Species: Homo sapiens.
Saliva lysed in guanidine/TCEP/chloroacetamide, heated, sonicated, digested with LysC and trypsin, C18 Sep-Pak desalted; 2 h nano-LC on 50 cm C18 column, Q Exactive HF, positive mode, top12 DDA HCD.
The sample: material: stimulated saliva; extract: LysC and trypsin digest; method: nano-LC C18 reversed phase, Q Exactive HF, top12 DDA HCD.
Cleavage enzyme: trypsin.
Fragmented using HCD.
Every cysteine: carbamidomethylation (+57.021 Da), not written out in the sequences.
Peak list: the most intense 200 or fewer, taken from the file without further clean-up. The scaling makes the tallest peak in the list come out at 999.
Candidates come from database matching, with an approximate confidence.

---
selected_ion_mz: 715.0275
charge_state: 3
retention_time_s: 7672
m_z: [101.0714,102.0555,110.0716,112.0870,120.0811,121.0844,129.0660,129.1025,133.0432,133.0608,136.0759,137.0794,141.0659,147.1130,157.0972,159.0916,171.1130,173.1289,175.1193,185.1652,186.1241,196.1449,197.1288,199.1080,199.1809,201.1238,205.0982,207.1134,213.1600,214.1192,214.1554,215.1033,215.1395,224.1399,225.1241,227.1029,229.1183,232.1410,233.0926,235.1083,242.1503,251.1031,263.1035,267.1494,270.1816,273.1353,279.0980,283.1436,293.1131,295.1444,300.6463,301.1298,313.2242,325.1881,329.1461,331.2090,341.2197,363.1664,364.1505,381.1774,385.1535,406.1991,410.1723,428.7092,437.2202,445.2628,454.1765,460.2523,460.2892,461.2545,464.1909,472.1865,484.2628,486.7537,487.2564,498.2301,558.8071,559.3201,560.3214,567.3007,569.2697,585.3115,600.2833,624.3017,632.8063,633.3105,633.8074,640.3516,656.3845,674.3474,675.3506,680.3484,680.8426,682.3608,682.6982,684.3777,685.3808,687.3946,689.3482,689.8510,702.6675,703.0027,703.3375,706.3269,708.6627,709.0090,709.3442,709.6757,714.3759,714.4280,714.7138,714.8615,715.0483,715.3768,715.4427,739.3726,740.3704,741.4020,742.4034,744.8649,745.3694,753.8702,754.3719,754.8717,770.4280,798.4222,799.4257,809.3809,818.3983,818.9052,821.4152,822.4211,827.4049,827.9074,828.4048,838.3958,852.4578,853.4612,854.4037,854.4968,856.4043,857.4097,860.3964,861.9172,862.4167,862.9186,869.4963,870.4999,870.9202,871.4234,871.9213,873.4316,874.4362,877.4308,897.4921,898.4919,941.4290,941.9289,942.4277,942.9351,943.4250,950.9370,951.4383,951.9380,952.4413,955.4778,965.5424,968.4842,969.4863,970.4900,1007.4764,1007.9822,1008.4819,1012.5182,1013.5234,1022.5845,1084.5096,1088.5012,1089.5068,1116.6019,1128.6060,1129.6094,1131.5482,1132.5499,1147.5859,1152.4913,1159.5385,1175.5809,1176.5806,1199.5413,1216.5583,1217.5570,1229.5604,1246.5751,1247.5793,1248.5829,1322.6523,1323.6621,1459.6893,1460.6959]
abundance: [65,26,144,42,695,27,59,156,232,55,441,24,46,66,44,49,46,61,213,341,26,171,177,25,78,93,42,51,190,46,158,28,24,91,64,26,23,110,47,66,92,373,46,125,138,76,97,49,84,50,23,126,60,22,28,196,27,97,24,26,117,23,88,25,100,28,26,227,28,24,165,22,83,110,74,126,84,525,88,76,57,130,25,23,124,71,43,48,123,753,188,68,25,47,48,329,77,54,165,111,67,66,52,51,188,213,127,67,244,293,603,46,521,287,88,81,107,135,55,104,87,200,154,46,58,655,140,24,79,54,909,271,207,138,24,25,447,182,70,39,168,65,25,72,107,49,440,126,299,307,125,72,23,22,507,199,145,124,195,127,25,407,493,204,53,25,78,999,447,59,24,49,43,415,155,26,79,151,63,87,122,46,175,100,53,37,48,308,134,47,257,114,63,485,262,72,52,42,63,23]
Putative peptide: ARQQTVGGVN[Deamidated]YFFDVEVGR
ID confidence: 99%
Other possibilities: -
PTMs: deamidation on N10
Formula: C95H143N27O30
Calculated monoisotopic mass: 2142.0494 Da
Precursor error: +5.2 ppm
Protein match: Cystatin-SN (CST1, P01037)
Position in protein: 73-91
Precursor neutral mass: 2142.061 Da
Order not shown by the fragments: A1-Q4
What each peak is:
* 101.0714 = immonium Q
* 102.0555 = immonium E
* 112.0870 = immonium R-NH3
* 120.0811 = immonium F
* 121.0844 = immonium F 13C
* 129.1025 = int(VG-CO)
* 136.0759 = immonium Y
* 137.0794 = immonium Y 13C
* 157.0972 = int(VG)
* 173.1289 = int(TV-CO)
* 175.1193 = y(1)
* 201.1238 = int(TV)
* 214.1192 = int(VGG)
* 215.1033 = int(VN[Deamidated])
* 229.1183 = int(VE)
* 232.1410 = y(2)
* 235.1083 = int(FD-CO)
* 251.1031 = int(N[Deamidated]Y-CO)
* 263.1035 = int(FD)
* 267.1494 = int(FF-CO)
* 279.0980 = int(N[Deamidated]Y)
* 295.1444 = int(FF)
* 329.1461 = int(GGVN[Deamidated])
* 331.2090 = y(3)
* 410.1723 = int(FFD)
* 460.2523 = y(4)
* 461.2545 = y(4) 13C
* 484.2628 = b(4)
* 559.3201 = y(5)
* 560.3214 = y(5) 13C
* 567.3007 = b(5)-H2O
* 585.3115 = b(5)
* 656.3845 = a(6)
* 674.3474 = y(6)
* 675.3506 = y(6) 13C
* 684.3777 = b(6)
* 685.3808 = b(6) 13C
* 741.4020 = b(7)
* 742.4034 = b(7) 13C
* 770.4280 = a(8)
* 798.4222 = b(8)
* 799.4257 = b(8) 13C
* 821.4152 = y(7)
* 822.4211 = y(7) 13C
* 869.4963 = a(9)
* 870.4999 = a(9) 13C
* 897.4921 = b(9)
* 898.4919 = b(9) 13C
* 968.4842 = y(8)
* 969.4863 = y(8) 13C
* 970.4900 = y(8) 13C2
* 1012.5182 = b(10)
* 1013.5234 = b(10) 13C
* 1131.5482 = y(9)
* 1132.5499 = y(9) 13C
* 1147.5859 = a(11)
* 1175.5809 = b(11)
* 1176.5806 = b(11) 13C
* 1246.5751 = y(10)
* 1247.5793 = y(10) 13C
* 1248.5829 = y(10) 13C2
* 1322.6523 = b(12)
* 1323.6621 = b(12) 13C
* 1459.6893 = y(13)
* 1460.6959 = y(13) 13C